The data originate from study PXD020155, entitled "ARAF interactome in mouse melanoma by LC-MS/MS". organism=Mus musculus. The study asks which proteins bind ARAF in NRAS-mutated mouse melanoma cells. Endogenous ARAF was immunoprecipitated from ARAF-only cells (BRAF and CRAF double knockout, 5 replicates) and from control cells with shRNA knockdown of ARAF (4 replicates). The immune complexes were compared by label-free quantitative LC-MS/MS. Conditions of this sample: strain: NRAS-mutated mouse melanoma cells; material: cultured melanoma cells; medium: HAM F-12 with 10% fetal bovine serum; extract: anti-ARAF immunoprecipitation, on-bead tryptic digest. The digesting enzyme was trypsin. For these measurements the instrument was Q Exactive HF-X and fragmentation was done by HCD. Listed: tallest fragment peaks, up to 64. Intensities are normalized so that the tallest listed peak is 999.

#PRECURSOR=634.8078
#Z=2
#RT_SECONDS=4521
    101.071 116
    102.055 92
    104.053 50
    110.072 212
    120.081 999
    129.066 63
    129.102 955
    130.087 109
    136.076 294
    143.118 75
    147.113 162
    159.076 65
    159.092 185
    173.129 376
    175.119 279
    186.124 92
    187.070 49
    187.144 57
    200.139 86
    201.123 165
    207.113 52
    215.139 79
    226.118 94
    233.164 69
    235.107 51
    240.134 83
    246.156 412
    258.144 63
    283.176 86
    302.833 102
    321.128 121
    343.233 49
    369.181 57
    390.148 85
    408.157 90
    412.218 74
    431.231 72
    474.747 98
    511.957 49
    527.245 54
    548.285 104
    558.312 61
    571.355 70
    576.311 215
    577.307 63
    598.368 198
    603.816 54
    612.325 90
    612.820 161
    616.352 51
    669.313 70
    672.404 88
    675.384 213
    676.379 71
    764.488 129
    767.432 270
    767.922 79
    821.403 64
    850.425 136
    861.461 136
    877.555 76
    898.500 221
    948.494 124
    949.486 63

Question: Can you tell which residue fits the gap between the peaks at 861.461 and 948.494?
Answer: The gap equals 87.033 and corresponds to serine (S), which has a residue mass of 87.032.

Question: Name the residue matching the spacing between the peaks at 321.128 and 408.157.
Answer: The gap comes to 87.029. The residue that fits is serine (S), residue mass 87.032.

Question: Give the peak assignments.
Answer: 104.053 [imm M] | 120.081 [imm F] | 159.092 [imm W] | 175.119 [y1] | 246.156 [y2] | 321.128 [b2] | 390.148 [b3-H2O] | 408.157 [b3] | 431.231 [y7(2+)] | 474.747 [y8(2+)] | 548.285 [y9(2+)] | 576.311 [y5] | 675.384 [y6] | 861.461 [y7] | 948.494 [y8]

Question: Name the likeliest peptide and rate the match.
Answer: [Acetyl]-MFSWVSKDAR, probability 99%

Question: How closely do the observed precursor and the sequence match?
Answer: The m/z should be 634.8082 in theory, so the error is -0.7 ppm.